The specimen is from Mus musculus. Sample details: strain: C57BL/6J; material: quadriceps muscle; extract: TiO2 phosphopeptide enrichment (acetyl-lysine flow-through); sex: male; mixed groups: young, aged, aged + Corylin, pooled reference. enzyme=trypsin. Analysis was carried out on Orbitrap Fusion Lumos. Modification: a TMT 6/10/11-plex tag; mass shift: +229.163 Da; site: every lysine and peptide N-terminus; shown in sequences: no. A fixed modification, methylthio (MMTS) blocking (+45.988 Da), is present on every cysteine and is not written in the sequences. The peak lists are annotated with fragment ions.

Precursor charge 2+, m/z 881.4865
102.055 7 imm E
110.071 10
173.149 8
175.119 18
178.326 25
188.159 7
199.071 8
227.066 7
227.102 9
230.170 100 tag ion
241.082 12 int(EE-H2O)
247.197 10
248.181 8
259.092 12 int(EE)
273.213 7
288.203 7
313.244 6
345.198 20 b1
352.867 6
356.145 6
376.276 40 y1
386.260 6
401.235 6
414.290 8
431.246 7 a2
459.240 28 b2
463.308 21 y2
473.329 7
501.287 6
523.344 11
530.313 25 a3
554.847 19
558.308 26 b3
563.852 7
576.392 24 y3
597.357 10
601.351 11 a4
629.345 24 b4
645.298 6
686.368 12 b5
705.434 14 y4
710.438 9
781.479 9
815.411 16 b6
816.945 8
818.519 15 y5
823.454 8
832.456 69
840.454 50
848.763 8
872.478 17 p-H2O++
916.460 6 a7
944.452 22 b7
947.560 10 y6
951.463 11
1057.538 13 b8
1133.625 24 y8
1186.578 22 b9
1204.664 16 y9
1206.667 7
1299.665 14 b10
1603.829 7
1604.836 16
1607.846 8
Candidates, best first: {"DNVAGEELELSK": "confident"}
Mods: only the fixed ones
Chemical formula: C70[13C]8H130N16[15N]2O27
Theoretical neutral mass: 1760.9562 Da
Explained intensity: 56%
Source protein: Protein cordon-bleu (Cobl, Q5NBX1)
Position in protein: 200-211
Measured neutral mass: 1760.958 Da